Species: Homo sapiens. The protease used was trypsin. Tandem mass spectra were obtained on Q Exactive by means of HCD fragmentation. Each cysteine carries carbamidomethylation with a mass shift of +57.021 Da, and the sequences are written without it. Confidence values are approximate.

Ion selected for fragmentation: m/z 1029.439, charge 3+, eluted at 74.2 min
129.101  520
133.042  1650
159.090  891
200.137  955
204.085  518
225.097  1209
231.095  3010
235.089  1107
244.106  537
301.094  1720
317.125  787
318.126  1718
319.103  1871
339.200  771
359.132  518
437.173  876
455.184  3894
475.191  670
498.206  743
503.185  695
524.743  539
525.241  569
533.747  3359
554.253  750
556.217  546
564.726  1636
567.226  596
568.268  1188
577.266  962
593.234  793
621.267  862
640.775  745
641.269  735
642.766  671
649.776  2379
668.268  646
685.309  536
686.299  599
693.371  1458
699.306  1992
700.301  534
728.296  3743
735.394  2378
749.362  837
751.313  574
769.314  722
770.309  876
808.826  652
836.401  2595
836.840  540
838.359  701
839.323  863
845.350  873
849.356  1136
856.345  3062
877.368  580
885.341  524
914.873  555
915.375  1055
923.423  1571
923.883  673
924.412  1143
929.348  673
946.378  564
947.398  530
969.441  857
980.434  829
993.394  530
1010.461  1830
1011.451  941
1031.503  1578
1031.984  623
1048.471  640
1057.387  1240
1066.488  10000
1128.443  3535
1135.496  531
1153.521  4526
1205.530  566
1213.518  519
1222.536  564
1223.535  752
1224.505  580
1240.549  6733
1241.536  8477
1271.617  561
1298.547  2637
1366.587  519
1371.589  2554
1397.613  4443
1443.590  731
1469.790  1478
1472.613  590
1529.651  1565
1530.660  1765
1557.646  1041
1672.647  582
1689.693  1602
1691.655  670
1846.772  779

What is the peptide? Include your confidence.
GWDAHTTCQALGVCGTMSSPLQCIHSPD
Posterior probability: 99%

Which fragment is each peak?
mz,ion
231.095,y2
318.126,y3
455.184,y4
568.268,y5
728.296,y6
856.345,y7
969.441,y8
1066.488,y9
533.747,y9^2+
1153.521,y10
577.266,y10^2+
1240.549,y11
1371.589,y12
686.299,y12^2+
1529.651,y14
1689.693,y15
845.350,y15^2+
244.106,b2
359.132,b3
567.226,b5
668.268,b6
769.314,b7
929.348,b8
1128.443,b10
564.726,b10^2+
1241.536,b11
621.267,b11^2+
1298.547,b12
649.776,b12^2+
1397.613,b13
699.306,b13^2+
1557.646,b14
923.883,b17^2+
437.173,y4-18
839.323,y7-17
1048.471,y9-18
524.743,y9-18^2+
1222.536,y11-18
1672.647,y15-17
836.840,y15-17^2+
751.313,b7-18
556.217,b10-17^2+
1224.505,b11-17
640.775,b12-18^2+
641.269,b12-17^2+
849.356,b16-18^2+
914.873,b17-18^2+
915.375,b17-17^2+
225.097,internal HS
301.094,internal CGT-18
317.125,internal GVC
319.103,internal CGT
339.200,internal PLQ
498.206,internal CIHS
133.042,immonium C(cam)
159.090,immonium W
525.241,y9-18^2+ isotope
1223.535,y11-18 isotope
1530.660,y14 isotope

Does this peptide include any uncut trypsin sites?
Zero missed sites.

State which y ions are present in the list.
y2, y3, y4, y5, y6, y7, y8, y9, y10, y11, y12, y14 and y15.

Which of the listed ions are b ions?
b2, b3, b5, b6, b7, b8, b10, b11, b12, b13, b14 and b17.